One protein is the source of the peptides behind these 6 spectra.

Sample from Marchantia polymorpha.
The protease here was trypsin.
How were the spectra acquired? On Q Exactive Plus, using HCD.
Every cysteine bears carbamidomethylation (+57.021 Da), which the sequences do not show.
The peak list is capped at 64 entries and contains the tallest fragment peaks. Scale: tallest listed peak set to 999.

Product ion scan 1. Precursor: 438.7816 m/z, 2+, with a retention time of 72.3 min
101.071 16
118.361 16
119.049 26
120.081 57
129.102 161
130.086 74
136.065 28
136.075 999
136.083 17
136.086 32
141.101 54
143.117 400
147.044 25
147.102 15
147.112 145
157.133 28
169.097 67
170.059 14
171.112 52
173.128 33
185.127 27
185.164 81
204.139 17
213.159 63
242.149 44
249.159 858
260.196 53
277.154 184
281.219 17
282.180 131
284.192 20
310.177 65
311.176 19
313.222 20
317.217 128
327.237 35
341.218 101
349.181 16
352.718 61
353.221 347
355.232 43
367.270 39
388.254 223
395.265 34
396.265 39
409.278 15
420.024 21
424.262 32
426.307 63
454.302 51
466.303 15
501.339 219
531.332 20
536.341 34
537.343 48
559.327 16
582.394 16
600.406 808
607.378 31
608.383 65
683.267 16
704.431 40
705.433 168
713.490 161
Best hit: YIVLAGLK
Certainty: very high
Identified fragments: y1-H2O = 129.102, y1-NH3 = 130.086, immonium Y = 136.075, int GL-CO = 143.117, y1 = 147.112, int LA-CO = 157.133, int GL = 171.112, int LA = 185.127, int IV-CO = 185.164, int IV = 213.159, int LAG = 242.149, a2 = 249.159, y2 = 260.196, b2 = 277.154, y3 = 317.217, int VLAG = 341.218, int LAGL = 355.232, y4 = 388.254, y5 = 501.339, y6 = 600.406, y7 = 713.490

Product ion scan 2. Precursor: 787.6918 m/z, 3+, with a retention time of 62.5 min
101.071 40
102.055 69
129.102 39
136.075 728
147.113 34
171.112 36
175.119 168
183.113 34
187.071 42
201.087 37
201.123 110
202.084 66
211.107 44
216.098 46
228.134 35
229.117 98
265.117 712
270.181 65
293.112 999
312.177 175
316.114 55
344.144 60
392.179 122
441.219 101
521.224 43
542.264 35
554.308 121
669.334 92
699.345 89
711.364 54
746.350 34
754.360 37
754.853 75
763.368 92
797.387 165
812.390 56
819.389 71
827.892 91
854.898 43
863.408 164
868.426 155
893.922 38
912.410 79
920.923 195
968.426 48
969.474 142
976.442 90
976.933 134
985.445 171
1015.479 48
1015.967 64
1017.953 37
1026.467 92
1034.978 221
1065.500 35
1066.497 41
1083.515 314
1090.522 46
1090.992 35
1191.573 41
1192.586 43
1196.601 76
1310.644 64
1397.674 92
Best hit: YEVEDAEQSNINTAQDLEHR
Certainty: very high
Identified fragments: immonium Q = 101.071, immonium E = 102.055, immonium Y = 136.075, y1 = 175.119, int DA = 187.071, int AE = 201.087, int EV-CO = 201.123, int EV-H2O = 211.107, int QS = 216.098, int NI = 228.134, int EV = 229.117, a2 = 265.117, b2 = 293.112, y2 = 312.177, int EDA = 316.114, int VED = 344.144, b3 = 392.179, y3 = 441.219, b4 = 521.224, y9++ = 542.264, y4 = 554.308, y5 = 669.334, y12++ = 699.345, y13-H2O++ = 754.360, y13-NH3++ = 754.853, y13++ = 763.368, y6 = 797.387, y14++ = 827.892, y15-NH3++ = 854.898, y15++ = 863.408, y7 = 868.426, y16-NH3++ = 912.410, y16++ = 920.923, y8 = 969.474, y17-H2O++ = 976.442, y17-NH3++ = 976.933, y17++ = 985.445, y18-NH3++ = 1026.467, y18++ = 1034.978, y9-H2O = 1065.500, y9-NH3 = 1066.497, y9 = 1083.515, y19-NH3++ = 1090.992, y10 = 1196.601, y11 = 1310.644, y12 = 1397.674

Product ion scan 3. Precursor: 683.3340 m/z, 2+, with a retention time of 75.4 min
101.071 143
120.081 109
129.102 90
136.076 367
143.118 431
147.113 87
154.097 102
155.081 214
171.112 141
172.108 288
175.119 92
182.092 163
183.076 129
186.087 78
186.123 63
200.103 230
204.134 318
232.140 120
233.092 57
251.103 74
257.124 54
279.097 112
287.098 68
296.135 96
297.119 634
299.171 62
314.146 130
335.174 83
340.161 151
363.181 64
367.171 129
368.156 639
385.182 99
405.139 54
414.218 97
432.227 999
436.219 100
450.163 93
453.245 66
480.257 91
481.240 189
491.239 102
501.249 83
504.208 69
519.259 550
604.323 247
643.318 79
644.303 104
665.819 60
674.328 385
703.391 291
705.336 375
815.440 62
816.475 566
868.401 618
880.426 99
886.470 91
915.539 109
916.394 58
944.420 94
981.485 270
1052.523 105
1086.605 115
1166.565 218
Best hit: QANALYWSPMGK
Certainty: very high
Identified fragments: a1 = 101.071, y1-H2O = 129.102, immonium Y = 136.076, y1 = 147.113, a2 = 172.108, b2-H2O = 182.092, b2-NH3 = 183.076, int AN = 186.087, y2-H2O = 186.123, b2 = 200.103, y2 = 204.134, int ANA = 257.124, b3-H2O = 296.135, b3-NH3 = 297.119, int NAL = 299.171, b3 = 314.146, y3 = 335.174, b4-H2O = 367.171, b4-NH3 = 368.156, b4 = 385.182, y4-H2O = 414.218, y4 = 432.227, b5-H2O = 480.257, b5-NH3 = 481.240, y5-H2O = 501.249, y5 = 519.259, b6-H2O = 643.318, b6-NH3 = 644.303, parent-H2O++ = 674.328, y6 = 705.336, y7 = 868.401, y8 = 981.485, y9 = 1052.523, y10 = 1166.565

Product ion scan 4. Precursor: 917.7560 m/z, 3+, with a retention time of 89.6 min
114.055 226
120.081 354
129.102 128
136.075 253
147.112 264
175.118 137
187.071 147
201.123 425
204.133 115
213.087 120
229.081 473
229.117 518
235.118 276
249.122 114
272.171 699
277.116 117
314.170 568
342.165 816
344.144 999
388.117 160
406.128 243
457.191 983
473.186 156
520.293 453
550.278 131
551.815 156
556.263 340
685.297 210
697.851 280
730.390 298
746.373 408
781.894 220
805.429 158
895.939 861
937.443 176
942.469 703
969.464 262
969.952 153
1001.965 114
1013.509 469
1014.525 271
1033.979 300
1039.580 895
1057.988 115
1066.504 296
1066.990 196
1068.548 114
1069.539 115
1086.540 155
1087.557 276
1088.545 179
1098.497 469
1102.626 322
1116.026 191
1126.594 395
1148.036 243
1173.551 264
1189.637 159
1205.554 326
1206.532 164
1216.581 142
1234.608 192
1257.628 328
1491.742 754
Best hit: (+42.01)-ADIDVEEM(+15.99)PMAPHMLAPDMVVEPR
Certainty: very high
Identified fragments: b1 = 114.055, y1 = 175.118, int DI-CO = 201.123, int PD = 213.087, b2 = 229.081, int DI = 229.117, int PH = 235.118, y2 = 272.171, a3 = 314.170, b3 = 342.165, int DID = 344.144, int EEM(+15.99)-H2O = 388.117, int EEM(+15.99) = 406.128, b4 = 457.191, int DVEE = 473.186, int PHMLA = 550.278, b5 = 556.263, b6 = 685.297, y12++ = 697.851, y6 = 730.390, y13++ = 746.373, y14++ = 781.894, y16++ = 895.939, y8 = 942.469, y17++ = 969.464, y9 = 1013.509, y18++ = 1033.979, y19-CH4SO++ = 1066.504, y19++ = 1098.497, y10 = 1126.594, y20++ = 1148.036, y21-CH4SO++ = 1173.551, y21++ = 1205.554, y11 = 1257.628, y13 = 1491.742

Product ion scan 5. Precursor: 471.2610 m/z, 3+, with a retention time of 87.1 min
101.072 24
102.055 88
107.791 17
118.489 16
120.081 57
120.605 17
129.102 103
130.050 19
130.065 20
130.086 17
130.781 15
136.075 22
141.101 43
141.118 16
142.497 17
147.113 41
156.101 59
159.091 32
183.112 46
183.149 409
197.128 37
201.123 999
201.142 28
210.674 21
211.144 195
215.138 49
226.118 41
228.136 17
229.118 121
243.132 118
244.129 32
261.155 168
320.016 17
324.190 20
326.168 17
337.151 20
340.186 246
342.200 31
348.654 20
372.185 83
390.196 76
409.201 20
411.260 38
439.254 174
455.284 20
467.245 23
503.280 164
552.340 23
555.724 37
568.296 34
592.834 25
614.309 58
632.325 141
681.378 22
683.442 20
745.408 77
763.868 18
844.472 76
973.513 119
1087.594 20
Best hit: DIPIEVLELENK
Certainty: very high
Identified fragments: immonium E = 102.055, y1-H2O = 129.102, y1-NH3 = 130.086, y1 = 147.113, int IP-CO = 183.149, a2 = 201.123, int IP = 211.144, int IE-CO = 215.138, b2 = 229.118, int IE = 243.132, y2-NH3 = 244.129, y2 = 261.155, int IEV-H2O = 324.190, b3 = 326.168, int PIE = 340.186, int IEV = 342.200, y3-H2O = 372.185, y3 = 390.196, a4 = 411.260, b4 = 439.254, int IEVL = 455.284, y4 = 503.280, int PIEVL = 552.340, b5 = 568.296, y5-H2O = 614.309, y5 = 632.325, int PIEVLE = 681.378, y6 = 745.408, y7 = 844.472, y8 = 973.513

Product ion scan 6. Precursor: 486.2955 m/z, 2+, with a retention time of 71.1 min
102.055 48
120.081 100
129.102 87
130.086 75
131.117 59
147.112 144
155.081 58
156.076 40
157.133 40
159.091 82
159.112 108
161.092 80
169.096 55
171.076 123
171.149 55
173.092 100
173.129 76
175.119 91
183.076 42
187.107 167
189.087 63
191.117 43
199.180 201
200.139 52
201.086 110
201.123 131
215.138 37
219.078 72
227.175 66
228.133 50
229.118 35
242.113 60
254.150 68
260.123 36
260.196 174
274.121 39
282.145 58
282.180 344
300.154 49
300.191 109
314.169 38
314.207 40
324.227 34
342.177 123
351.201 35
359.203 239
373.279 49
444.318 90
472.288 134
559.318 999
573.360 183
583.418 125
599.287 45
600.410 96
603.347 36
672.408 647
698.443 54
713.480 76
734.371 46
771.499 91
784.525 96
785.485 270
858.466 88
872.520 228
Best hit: VSLISIPSR
Certainty: high
Identified fragments: a2 = 159.112, b2-H2O = 169.096, int SL-CO = 173.129, y1 = 175.119, b2 = 187.107, int LI-CO = 199.180, int SL = 201.123, int LI = 227.175, y4-NH3++ = 228.133, b3-H2O = 282.180, b3 = 300.191, int SLI = 314.207, y3-NH3 = 342.177, y3 = 359.203, y4 = 472.288, y5 = 559.318, y6 = 672.408, y7 = 785.485, y8 = 872.520

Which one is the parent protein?
Eukaryotic translation initiation factor 3 subunit B (AXG93_2646s1190, A0A176W7B0).

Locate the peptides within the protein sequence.
ADIDVEEMPMAPHMLAPDMVVEPR (2-25), VSLISIPSR (412-420), DIPIEVLELENK (472-483), QANALYWSPMGK (535-546), YIVLAGLK (547-554), YEVEDAEQSNINTAQDLEHR (655-674).

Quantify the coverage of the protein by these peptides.
They cover 11% of the protein, 85 of its 740 residues.